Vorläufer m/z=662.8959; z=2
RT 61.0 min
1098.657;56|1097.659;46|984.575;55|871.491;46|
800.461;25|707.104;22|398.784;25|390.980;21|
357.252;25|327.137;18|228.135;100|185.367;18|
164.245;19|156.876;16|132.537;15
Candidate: VQILAESINPIK - probable
Modifications: none; Monoisotopic mass: 1323.7762 Da; Precursor mass error: +0.8 ppm; Intensity explained: 70%; Organism: Plasmodium berghei; Observed mass: 1323.777 Da
Ions assigned:
1098.657;56 <y(10)+i>|1097.659;46 <y(10)>|984.575;55 <y(9)>|871.491;46 <y(8)>|
800.461;25 <y(7)>|707.104;22 <?>|398.784;25 <?>|390.980;21 <?>|
357.252;25 <y(3)>|327.137;18 <?>|228.135;100 <b(2)>|185.367;18 <?>|
164.245;19 <?>|156.876;16 <?>|132.537;15 <?>

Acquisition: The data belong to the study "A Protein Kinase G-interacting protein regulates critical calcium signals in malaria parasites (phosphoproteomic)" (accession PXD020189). Origin (species): Plasmodium berghei ANKA. Experimental condition: strain: ANKA. The peptides result from digestion with trypsin. What were the spectra measured on? Orbitrap Fusion Lumos.